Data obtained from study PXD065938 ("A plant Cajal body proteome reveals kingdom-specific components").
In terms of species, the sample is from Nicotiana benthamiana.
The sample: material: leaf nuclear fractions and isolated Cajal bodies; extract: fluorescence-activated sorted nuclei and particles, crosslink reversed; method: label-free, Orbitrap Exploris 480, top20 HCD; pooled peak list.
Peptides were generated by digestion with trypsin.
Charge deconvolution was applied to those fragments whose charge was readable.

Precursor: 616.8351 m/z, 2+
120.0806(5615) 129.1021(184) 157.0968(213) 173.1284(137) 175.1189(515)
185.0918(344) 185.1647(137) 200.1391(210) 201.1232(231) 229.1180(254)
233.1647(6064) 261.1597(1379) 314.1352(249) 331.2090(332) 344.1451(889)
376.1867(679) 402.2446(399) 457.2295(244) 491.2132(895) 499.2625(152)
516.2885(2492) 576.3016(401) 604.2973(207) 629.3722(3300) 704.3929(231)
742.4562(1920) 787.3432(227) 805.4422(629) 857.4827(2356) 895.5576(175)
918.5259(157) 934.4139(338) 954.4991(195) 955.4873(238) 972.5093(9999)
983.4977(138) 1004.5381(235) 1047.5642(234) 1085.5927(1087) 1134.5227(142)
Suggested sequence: FLDDLINAGVR (prob. 0.99)
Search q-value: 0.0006
Observed mass: 1231.656 Da
Residues the ladder does not order: G9-V10
Fragment ions: imm(F) at 120.0806; int(GV-CO) at 129.1021; int(GV) at 157.0968; y1+ at 175.1189; int(LD-CO) at 201.1232; int(LD) at 229.1180; a2+ at 233.1647; b2+ at 261.1597; y3+ at 331.2090; int(LDD) at 344.1451; b3+ at 376.1867; y4+ at 402.2446; int(LDDL) at 457.2295; b4+ at 491.2132; y5-NH3+ at 499.2625; y5+ at 516.2885; a5+ at 576.3016; b5+ at 604.2973; y6+ at 629.3722; y7+ at 742.4562; y8+ at 857.4827; y9-H2O+ at 954.4991; y9-NH3+ at 955.4873; y9+ at 972.5093; y10+ at 1085.5927